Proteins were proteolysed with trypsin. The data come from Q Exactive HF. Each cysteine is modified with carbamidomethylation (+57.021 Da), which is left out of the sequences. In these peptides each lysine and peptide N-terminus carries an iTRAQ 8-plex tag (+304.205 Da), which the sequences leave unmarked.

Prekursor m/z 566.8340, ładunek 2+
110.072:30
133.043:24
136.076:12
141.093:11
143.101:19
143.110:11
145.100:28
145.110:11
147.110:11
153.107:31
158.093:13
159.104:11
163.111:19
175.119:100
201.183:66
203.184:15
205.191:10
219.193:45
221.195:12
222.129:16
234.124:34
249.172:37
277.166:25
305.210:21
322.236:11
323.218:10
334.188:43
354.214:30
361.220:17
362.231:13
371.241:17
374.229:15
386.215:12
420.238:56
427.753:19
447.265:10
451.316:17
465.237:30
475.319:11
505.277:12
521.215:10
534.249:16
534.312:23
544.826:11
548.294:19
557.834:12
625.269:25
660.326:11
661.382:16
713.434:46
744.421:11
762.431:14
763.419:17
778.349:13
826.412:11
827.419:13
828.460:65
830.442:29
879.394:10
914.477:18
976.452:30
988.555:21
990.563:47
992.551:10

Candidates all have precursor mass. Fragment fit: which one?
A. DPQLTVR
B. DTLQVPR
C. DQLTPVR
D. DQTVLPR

C fits best. Matching b and y ions: 3 for A, 5 for B, 7 for C and 4 for D.

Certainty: strong, 90%
What each peak is: 175.119 (y1) | 420.238 (b1) | 713.434 (y6) | 354.214 (y3-NH3) | 548.294 (b2) | 371.241 (y3) | 661.382 (b3) | 762.431 (b4) | 158.093 (y1-NH3) | 557.834 (prec-H2O²⁺) | 744.421 (b4-H2O)